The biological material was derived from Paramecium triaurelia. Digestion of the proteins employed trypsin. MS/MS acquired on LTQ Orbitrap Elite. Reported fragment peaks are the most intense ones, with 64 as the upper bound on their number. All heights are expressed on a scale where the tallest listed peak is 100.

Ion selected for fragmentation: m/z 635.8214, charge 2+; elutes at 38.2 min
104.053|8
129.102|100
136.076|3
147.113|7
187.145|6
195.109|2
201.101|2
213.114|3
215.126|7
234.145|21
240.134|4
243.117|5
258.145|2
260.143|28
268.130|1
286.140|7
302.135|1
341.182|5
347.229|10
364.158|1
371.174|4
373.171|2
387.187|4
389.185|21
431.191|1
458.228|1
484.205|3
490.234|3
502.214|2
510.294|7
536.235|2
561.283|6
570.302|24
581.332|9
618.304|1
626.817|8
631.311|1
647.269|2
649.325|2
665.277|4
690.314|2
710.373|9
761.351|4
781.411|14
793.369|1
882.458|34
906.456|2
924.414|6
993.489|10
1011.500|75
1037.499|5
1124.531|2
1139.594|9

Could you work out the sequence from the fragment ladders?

The precursor ion at m/z 635.8214 carries charge 2+, so its neutral mass is 1269.628 Da.

Take water plus a proton (19.018) as the start and read the y series from the C-terminus:
y1 147.113: +128.095 = K
y2 234.145: +87.032 = S
y3 347.229: +113.084 = L/I
y4 510.294: +163.065 = Y
y5 581.332: +71.038 = A
y6 710.373: +129.041 = E
y7 781.411: +71.038 = A
y8 882.458: +101.047 = T
y9 1011.500: +129.042 = E
y10 1139.594: +128.094 = K
MH+ minus the last y ion: 131.04 = M

b ladder, read from the N-terminal end, beginning with a proton (1.007):
b2 260.143: +259.136 = perhaps K + M (order unknown)
b3 389.185: +129.042 = E
b4 490.234: +101.049 = T
b6 690.314: +200.080 = perhaps A + E (order unknown)
b7 761.351: +71.037 = A
b8 924.414: +163.063 = Y
b9 1037.499: +113.085 = L/I
b10 1124.531: +87.032 = S
Whole peptide (MH+, less water) minus the last b ion: 128.09 = K

The peptide in the match is MKETAEAYLSK, at 1269.627 Da by calculation. The ladders do not distinguish L from I.

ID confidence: very strong, 99%
Peak annotations: {"y1": 147.113, "y2": 234.145, "y3": 347.229, "y4": 510.294, "y5": 581.332, "y6": 710.373, "y7": 781.411, "y8": 882.458, "y9": 1011.500, "y10": 1139.594, "y10²⁺": 570.302, "b2": 260.143, "b3": 389.185, "b4": 490.234, "b6": 690.314, "b7": 761.351, "b8": 924.414, "b9": 1037.499, "b10": 1124.531, "y1-H2O": 129.102, "y9-H2O": 993.489, "b2-NH3": 243.117, "b3-H2O": 371.174, "prec-H2O²⁺": 626.817, "int(KE-H2O)": 240.134, "int(KE)": 258.145, "int(ETA)": 302.135, "int(TAEA)": 373.171, "imm. M": 104.053, "imm. Y": 136.076}